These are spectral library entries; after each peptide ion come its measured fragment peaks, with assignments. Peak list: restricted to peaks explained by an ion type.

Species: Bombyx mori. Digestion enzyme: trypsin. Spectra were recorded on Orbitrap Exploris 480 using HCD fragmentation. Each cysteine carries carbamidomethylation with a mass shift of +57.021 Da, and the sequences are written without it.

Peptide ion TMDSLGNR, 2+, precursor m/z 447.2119
104.053 123 imm. M
112.087 31 imm. R-NH3
173.129 40 internal-SL-CO
175.119 130 y1
201.123 31 internal-SL
203.067 28 internal-DS
205.101 669 a2
233.096 100 b2
247.074 47 internal-MD
272.136 30 y2-NH3
329.156 56 y3-NH3
346.184 165 y3
348.122 38 b3
459.268 101 y4
529.276 19 y5-NH3
546.300 453 y5
643.316 75 y6-H2O
644.306 58 y6-NH3
661.327 999 y6
792.368 88 y7
Confidence: 0.99

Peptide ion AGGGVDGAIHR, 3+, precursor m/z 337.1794
110.072 224 imm. H
129.066 355 b2
172.072 176 internal-GGG
175.119 441 y1
214.119 75 internal-GGV
243.112 42 b4
244.094 75 internal-DGA
271.141 40 internal-GGGV
272.126 73 internal-GVD
277.164 85 y5++
295.149 113 y2-NH3
312.179 321 y2
334.679 158 y6++
343.163 63 internal-VDGA
357.177 78 internal-DGAI
425.262 229 y3
496.301 114 y4
536.294 39 y5-NH3
553.321 658 y5
650.341 81 y6-H2O
668.349 999 y6
767.416 45 y7
Confidence: 0.90

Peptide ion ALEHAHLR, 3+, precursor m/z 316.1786
102.055 141 imm. E
110.071 798 imm. H
112.087 58 imm. R-NH3
157.134 673 a2
158.093 84 y1-NH3
175.119 642 y1
181.110 79 internal-HA-CO
185.129 80 b2
209.105 228 internal-HA
213.136 61 y3++
239.114 59 internal-EH-CO
249.099 382 internal-EH-H2O
251.150 77 internal-HL
267.109 241 internal-EH
271.178 79 y2-NH3
288.203 280 y2
322.190 51 internal-AHL
372.699 363 y6-H2O++
380.195 65 internal-LEH
381.704 163 y6++
408.237 64 y3-NH3
425.262 499 y3
438.246 54 y7++
479.268 67 y4-NH3
496.300 999 y4
633.362 203 y5
762.400 45 y6
Confidence: 0.99

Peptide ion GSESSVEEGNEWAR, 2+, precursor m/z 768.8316
175.119 202 y1
189.087 39 internal-SE-CO
199.072 156 internal-SE-H2O
217.082 140 internal-SE
229.118 36 internal-VE
246.156 120 y2
256.093 250 b3-H2O
274.104 80 b3
286.104 98 internal-SES-H2O
301.115 32 internal-EGN
304.114 58 internal-SES
316.115 52 internal-EEG
343.126 82 b4-H2O
361.135 61 b4
415.205 30 y3-NH3
430.157 102 b5-H2O
432.236 157 y3
448.170 29 b5
529.227 39 b6-H2O
561.281 63 y4
675.323 75 y5
732.343 545 y6
843.372 62 y7-H2O
861.386 513 y7
972.419 118 y8-H2O
990.429 999 y8
1089.497 431 y9
1158.517 33 y10-H2O
1176.531 344 y10
1263.561 278 y11
Confidence: 0.99

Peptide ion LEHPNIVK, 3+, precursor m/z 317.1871
102.055 130 imm. E
110.071 926 imm. H
129.102 999 y1-H2O
130.086 567 y1-NH3
147.113 860 y1
225.125 74 b2-H2O
246.182 267 y2
285.684 107 y5++
325.188 576 internal-PNI
354.214 139 y6++
359.267 65 y3
362.184 96 b3-H2O
380.195 94 b3
409.730 67 y7-H2O++
424.254 144 internal-PNIV
473.309 100 y4
478.204 101 internal-EHPN
570.361 677 y5
573.282 119 b5-H2O
591.289 210 b5
Confidence: 0.99